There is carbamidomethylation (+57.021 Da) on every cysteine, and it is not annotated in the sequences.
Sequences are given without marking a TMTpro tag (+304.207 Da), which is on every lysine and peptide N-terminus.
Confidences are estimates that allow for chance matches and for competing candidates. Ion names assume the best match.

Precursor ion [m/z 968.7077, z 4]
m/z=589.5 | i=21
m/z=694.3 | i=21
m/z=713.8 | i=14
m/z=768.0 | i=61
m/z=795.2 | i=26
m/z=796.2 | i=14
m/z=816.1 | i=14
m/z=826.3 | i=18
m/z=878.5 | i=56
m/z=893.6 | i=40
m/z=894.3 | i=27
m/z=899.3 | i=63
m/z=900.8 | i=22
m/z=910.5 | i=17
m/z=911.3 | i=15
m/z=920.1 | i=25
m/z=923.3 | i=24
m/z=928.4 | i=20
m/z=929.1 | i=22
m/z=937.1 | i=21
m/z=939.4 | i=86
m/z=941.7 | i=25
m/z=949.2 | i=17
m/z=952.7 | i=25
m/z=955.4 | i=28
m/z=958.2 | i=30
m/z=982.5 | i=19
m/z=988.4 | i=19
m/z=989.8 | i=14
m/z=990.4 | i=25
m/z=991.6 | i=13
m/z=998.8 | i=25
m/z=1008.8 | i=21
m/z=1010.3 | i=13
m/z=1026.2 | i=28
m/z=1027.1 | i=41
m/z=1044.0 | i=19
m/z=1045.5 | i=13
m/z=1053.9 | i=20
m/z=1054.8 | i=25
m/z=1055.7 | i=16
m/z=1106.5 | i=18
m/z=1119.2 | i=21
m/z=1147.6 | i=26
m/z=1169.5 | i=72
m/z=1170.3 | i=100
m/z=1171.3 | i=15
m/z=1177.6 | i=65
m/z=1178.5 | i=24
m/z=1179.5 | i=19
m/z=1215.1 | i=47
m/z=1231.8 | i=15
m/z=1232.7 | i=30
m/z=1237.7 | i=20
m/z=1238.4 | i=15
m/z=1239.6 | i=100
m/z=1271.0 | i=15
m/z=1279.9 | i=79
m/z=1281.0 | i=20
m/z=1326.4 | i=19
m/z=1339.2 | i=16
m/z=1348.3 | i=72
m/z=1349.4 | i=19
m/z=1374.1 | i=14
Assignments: no assignments
Likeliest peptide: no peptide assigned

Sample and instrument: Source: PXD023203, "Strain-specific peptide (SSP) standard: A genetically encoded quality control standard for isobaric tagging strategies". The origin of the sample is Mus musculus. Conditions of this sample: material: liver; mixed channels: liver from 8 mouse strains (129S1/SvImJ, A/J, C57BL/6J, CAST/EiJ, NOD/ShiLtJ, NZO/HlLtJ, PWK/PhJ, WSB/EiJ). Peptides were produced with trypsin as the protease. Which instrument and fragmentation? Orbitrap Eclipse and CID. Fragment tolerance: 0.5 m/z.